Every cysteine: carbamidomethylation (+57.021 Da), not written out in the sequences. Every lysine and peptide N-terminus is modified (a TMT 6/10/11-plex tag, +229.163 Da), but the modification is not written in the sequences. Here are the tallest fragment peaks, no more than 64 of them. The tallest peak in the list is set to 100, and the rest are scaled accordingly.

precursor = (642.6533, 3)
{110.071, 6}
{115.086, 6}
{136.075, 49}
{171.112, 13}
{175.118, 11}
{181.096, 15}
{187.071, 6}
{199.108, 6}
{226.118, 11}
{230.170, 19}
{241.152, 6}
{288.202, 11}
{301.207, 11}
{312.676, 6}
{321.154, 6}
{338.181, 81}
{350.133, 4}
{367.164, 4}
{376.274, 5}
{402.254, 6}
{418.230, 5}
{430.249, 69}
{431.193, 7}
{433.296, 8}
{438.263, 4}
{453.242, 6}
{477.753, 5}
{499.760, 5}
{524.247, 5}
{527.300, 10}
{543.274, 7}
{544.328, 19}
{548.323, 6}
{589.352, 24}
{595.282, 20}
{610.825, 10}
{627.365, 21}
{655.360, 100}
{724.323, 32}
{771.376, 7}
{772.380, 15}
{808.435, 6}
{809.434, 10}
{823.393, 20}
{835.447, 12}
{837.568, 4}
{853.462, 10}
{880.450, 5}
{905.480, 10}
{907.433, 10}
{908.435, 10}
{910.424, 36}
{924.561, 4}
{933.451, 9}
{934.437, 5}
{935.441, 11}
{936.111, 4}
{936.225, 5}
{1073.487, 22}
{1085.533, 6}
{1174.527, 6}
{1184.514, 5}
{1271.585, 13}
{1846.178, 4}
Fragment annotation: imm. Y at 136.075 | internal PT-CO at 171.112 | y1 at 175.118 | internal PT-H2O at 181.096 | internal AD at 187.071 | internal PT at 199.108 | internal PQ at 226.118 | cleaved tag at 230.170 | b1 at 301.207 | y2-NH3 at 321.154 | y2 at 338.181 | internal ADY at 350.133 | a2 at 402.254 | b2 at 430.249 | y4 at 524.247 | b3 at 527.300 | y5 at 595.282 | a4 at 627.365 | b4 at 655.360 | y6 at 724.323 | y7 at 823.393 | b6-H2O at 835.447 | b6 at 853.462 | y8 at 910.424 | y9 at 1073.487 | y10 at 1174.527 | y11 at 1271.585
First choice: AEPQPTYSVEAADYR
Estimated confidence: very high
Other contenders: -
PTMs: only the fixed ones
Chemical formula: C82[13C]4H129N20[15N]O29
Precursor error: +0.6 ppm
Matched intensity: 69%
Bond coverage: 13 of 14
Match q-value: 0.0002
From protein: SH3 domain-containing protein (CTTN, A0ABI8AHJ4)
Position in protein: 540-554
Organism: Felis catus

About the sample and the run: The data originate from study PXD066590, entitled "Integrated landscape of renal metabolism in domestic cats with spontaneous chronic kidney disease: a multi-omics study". The sample was prepared from Felis catus. Conditions of this sample: material: kidney cortex. Protein digestion was performed with trypsin. For these measurements the instrument was Orbitrap Fusion Lumos.